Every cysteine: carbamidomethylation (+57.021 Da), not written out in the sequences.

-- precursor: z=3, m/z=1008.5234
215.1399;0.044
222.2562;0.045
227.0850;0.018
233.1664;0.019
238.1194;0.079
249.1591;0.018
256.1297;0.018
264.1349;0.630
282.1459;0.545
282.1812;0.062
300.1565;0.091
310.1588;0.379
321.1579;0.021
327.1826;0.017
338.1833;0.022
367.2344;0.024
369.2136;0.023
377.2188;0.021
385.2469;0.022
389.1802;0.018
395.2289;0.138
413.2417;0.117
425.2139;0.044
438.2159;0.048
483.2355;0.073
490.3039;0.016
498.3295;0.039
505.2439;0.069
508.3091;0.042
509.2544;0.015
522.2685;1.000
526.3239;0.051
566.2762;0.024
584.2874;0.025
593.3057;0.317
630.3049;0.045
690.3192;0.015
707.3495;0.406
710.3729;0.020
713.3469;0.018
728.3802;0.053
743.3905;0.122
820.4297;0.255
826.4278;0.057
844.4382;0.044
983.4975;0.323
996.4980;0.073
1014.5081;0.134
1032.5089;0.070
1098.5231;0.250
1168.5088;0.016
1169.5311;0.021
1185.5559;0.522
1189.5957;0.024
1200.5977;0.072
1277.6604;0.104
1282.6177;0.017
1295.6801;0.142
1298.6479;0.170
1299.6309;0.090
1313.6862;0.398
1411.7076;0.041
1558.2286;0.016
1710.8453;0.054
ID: LFGAK[Biotin]TSTPALPTTLLSDYLNAPSYR (confidence 0.85)
Explained intensity: 74% | Backbone bonds with an ion: 16 of 25 | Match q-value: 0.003 | Observed mass: 3022.548 Da | Residues whose order the peaks leave open: L1-K5, S7-T8, P9-A10, P12-T14, Y25-R26
Fragment matches:
215.1399;0.044 "internal TL"
222.2562;0.045 "unassigned"
227.0850;0.018 "unassigned"
233.1664;0.019 "a2"
238.1194;0.079 "internal APS-H2O"
249.1591;0.018 "unassigned"
256.1297;0.018 "internal APS"
264.1349;0.630 "unassigned"
282.1459;0.545 "internal PTT-H2O"
282.1812;0.062 "internal PAL"
300.1565;0.091 "internal PTT"
310.1588;0.379 "unassigned"
321.1579;0.021 "y2-NH3"
327.1826;0.017 "unassigned"
338.1833;0.022 "y2"
367.2344;0.024 "unassigned"
369.2136;0.023 "unassigned"
377.2188;0.021 "unassigned"
385.2469;0.022 "unassigned"
389.1802;0.018 "unassigned"
395.2289;0.138 "unassigned"
413.2417;0.117 "internal LPTT"
425.2139;0.044 "y3"
438.2159;0.048 "unassigned"
483.2355;0.073 "internal GAK[Biotin]"
490.3039;0.016 "unassigned"
498.3295;0.039 "unassigned"
505.2439;0.069 "y4-NH3"
508.3091;0.042 "unassigned"
509.2544;0.015 "unassigned"
522.2685;1.000 "y4"
526.3239;0.051 "internal PTTLL"
566.2762;0.024 "unassigned"
584.2874;0.025 "internal GAK[Biotin]T"
593.3057;0.317 "y5"
630.3049;0.045 "internal FGAK[Biotin]"
690.3192;0.015 "y6-NH3"
707.3495;0.406 "y6"
710.3729;0.020 "unassigned"
713.3469;0.018 "unassigned"
728.3802;0.053 "unassigned"
743.3905;0.122 "b5"
820.4297;0.255 "y7"
826.4278;0.057 "b6-H2O"
844.4382;0.044 "b6"
983.4975;0.323 "y8"
996.4980;0.073 "unassigned"
1014.5081;0.134 "b8-H2O"
1032.5089;0.070 "b8"
1098.5231;0.250 "y9"
1168.5088;0.016 "y10-NH3"
1169.5311;0.021 "unassigned"
1185.5559;0.522 "y10"
1189.5957;0.024 "unassigned"
1200.5977;0.072 "b10"
1277.6604;0.104 "unassigned"
1282.6177;0.017 "unassigned"
1295.6801;0.142 "b11-H2O"
1298.6479;0.170 "y11"
1299.6309;0.090 "unassigned"
1313.6862;0.398 "b11"
1411.7076;0.041 "y12"
1558.2286;0.016 "unassigned"
1710.8453;0.054 "y15"

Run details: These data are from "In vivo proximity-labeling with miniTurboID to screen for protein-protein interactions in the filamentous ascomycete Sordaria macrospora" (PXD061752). The sample was taken from Sordaria macrospora. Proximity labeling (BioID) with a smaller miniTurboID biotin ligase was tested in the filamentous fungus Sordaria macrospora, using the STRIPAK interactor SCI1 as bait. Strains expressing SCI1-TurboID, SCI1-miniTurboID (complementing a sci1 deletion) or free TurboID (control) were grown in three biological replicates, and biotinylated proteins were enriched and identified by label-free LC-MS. Sample details: material: mycelium, biotin affinity-enriched proteins; medium: Biomalt maize medium. Proteins were subjected to digestion with trypsin. Analysis was carried out on Q Exactive HF. The software merged each recognised isotope cluster into one peak at charge 1.